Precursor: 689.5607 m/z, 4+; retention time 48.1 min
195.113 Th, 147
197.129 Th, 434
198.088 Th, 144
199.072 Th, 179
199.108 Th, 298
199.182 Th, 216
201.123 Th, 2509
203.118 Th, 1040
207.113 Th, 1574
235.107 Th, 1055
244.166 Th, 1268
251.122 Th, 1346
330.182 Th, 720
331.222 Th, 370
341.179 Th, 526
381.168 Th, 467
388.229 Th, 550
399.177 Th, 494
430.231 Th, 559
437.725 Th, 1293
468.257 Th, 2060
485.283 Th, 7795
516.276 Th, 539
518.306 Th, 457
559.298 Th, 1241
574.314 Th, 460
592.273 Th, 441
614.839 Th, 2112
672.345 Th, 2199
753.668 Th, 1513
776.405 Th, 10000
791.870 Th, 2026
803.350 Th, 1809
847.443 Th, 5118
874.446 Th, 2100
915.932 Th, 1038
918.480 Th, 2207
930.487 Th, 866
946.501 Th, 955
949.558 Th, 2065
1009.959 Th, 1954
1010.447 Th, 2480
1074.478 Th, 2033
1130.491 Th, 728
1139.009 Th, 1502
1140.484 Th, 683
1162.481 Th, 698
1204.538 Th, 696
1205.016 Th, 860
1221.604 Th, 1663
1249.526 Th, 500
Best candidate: ISFMEEGMNTHWTDRATDDRNTK, strong
Modified residues: none | Formula: C114H175N35O41S2 | Calculated mass: 2754.2126 Da | Explained intensity: 19% | Bonds covered: 8 of 22 | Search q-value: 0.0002 | From protein: Protein ELYS (Ahctf1, Q8CJF7) | Protein positions: 1234-1256 | Observed mass: 2754.214 Da | Residues whose order the peaks leave open: I1-S2, G7-M8, N9-T10, H11-D19, R20-K23
Annotation: 201.123 = b(2)+, 330.182 = b(3)-H2O+, 518.306 = y(4)+, 803.350 = y(20)+++, 915.932 = y(15)++, 1009.959 = y(17)++, 1074.478 = y(18)++, 1130.491 = y(19)-NH3++, 1139.009 = y(19)++, 1140.484 = b(10)+, 1204.538 = y(20)++

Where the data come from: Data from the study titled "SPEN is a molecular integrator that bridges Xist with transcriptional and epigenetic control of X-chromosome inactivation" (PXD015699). Sample source (organism): Mus musculus. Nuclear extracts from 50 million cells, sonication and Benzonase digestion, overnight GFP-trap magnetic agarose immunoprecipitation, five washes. Conditions of this sample: material: nuclear extract; extract: GFP-trap immunoprecipitate. Proteolysis was carried out with trypsin. Mass spectrometer Q Exactive HF-X, fragmentation HCD.